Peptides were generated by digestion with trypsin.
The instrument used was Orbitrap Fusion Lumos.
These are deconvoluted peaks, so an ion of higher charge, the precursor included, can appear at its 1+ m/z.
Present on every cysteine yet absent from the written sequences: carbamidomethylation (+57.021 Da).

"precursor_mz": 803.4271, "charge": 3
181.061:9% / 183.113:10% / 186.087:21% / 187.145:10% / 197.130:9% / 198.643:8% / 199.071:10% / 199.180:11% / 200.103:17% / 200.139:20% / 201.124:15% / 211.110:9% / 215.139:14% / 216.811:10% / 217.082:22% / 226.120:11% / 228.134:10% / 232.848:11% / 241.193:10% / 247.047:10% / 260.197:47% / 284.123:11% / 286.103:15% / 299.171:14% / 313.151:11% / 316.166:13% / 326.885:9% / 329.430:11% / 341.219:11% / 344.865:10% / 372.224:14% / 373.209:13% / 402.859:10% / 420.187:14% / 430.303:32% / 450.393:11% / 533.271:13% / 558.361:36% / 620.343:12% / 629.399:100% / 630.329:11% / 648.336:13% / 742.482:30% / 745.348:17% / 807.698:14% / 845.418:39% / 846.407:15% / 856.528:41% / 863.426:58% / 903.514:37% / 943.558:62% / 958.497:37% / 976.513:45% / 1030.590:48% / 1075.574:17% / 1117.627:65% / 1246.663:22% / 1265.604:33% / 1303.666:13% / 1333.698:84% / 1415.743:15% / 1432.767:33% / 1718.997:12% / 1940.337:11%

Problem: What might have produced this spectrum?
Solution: IGSSVGFNTIVSESSSNLAQGILK
How sure: confident

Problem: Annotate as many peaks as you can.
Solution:
629.399 y6
1333.698 y13
1117.627 y11
943.558 y9
863.426 b9
1030.590 y10
260.197 y2
976.513 b10
856.528 y8
845.418 b9-H2O
958.497 b10-H2O
558.361 y5
1432.767 y14
430.303 y4
742.482 y7
1246.663 y12
217.082 internal SE
186.087 internal QG
200.139 internal NL-CO
1075.574 b11
200.103 internal AQ
745.348 b8-NH3
846.407 b9-NH3
1415.743 y14-NH3
299.171 internal NLA
215.139 internal TI
420.187 internal GFNT
648.336 b7
620.343 a7
630.329 b7-H2O
228.134 internal NL
199.071 internal SE-H2O
187.145 y3++
197.130 internal TI-H2O

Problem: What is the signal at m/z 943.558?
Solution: That's y9 at m/z 943.558, in other words the last 9 residues (SNLAQGILK), charge 1+.